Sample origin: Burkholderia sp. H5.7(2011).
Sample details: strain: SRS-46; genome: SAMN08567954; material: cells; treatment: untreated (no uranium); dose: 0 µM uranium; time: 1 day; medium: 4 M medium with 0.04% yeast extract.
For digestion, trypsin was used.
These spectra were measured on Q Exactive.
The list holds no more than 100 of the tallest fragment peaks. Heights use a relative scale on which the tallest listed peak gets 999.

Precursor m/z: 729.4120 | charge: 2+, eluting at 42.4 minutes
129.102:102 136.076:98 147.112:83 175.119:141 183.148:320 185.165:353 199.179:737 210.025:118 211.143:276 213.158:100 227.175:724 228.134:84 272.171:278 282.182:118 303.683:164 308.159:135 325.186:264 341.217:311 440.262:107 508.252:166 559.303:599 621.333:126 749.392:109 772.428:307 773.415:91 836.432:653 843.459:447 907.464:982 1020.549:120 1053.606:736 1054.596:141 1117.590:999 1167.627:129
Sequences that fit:
- LLNPIASQLSVM(ox)R (prob. 0.99)
Precursor error: +1.6 ppm
Backbone bonds with an ion: 9 of 12
Fragment assignments: 175.119: y1+ | 508.252: y4+ | 621.333: y5+ | 749.392: y6+ | 836.432: y7+ | 907.464: y8+ | 1020.549: y9+ | 1117.590: y10+ | 559.303: y10++ | 227.175: b2+ | 341.217: b3+ | 772.428: y7-CH4SO+ | 1053.606: y10-CH4SO+ | 199.179: a2+ | 183.148: PI-CO internal | 211.143: PI internal | 228.134: LN internal | 282.182: PIA internal | 325.186: LNP internal